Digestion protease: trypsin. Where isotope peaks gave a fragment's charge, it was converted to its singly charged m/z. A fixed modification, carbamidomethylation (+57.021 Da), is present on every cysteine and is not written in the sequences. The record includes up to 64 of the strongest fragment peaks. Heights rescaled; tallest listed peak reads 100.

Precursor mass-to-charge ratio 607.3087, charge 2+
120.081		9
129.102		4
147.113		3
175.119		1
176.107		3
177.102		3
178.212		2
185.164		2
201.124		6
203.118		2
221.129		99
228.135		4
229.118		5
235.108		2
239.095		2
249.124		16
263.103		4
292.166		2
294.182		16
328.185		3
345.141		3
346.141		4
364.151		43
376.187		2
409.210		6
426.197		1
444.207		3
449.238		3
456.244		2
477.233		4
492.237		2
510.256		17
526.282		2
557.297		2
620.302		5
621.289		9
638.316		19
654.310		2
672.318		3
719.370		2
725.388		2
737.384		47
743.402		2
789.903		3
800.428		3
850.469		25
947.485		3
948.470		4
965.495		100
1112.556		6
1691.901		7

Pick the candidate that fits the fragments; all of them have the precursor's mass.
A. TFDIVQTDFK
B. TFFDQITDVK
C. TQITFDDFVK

A; TFDIVQTDFK. For the b and y ions, the match counts are 12 for A, 4 for B and 2 for C.

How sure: firm
Assignments:
120.081	imm(F)
129.102	y1-H2O
147.113	y1
201.124	internal DI-CO
221.129	a2
228.135	internal VQ
229.118	internal DI
235.108	internal FD-CO
249.124	b2
263.103	internal FD
294.182	y2
328.185	internal DIV
345.141	internal QTD
346.141	b3-H2O
364.151	b3
376.187	internal FDI
409.210	y3
444.207	internal VQTD
449.238	a4
456.244	internal DIVQ
477.233	b4
510.256	y4
620.302	y5-H2O
621.289	y5-NH3
638.316	y5
719.370	y6-H2O
737.384	y6
850.469	y7
947.485	y8-H2O
948.470	y8-NH3
965.495	y8
1112.556	y9